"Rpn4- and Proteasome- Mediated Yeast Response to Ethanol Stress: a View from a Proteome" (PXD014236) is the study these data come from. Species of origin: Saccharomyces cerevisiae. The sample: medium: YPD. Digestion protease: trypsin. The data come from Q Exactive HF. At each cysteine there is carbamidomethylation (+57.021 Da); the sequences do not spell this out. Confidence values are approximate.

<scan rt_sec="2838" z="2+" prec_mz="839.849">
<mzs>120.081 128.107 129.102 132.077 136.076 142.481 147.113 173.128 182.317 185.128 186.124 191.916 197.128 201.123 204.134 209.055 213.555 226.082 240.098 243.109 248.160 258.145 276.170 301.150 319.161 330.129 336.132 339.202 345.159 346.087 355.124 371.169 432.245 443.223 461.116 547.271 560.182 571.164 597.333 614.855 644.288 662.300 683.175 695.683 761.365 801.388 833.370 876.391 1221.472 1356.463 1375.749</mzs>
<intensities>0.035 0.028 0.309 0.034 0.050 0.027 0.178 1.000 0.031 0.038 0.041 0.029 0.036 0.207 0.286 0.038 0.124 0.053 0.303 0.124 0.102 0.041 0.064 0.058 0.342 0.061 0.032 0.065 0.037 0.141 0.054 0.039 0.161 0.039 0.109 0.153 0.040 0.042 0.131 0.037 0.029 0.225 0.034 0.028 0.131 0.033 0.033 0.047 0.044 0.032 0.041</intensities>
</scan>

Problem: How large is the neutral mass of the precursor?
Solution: 1677.683 Da, i.e. (m/z − 1.00728) × 2.

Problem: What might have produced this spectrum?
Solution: SIEQDDDDVDDIDGK
Confidence: 99%

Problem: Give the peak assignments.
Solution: 147.11 (y1), 204.13 (y2), 319.16 (y3), 432.25 (y4), 547.27 (y5), 662.30 (y6), 761.37 (y7), 876.39 (y8), 1221.47 (y11), 201.12 (b2), 129.10 (y1-H2O), 186.12 (y2-H2O), 301.15 (y3-H2O), 644.29 (y6-H2O), 173.13 (a2), 330.13 (internal-DDV), 346.09 (internal-DDD), 461.12 (internal-DDDD)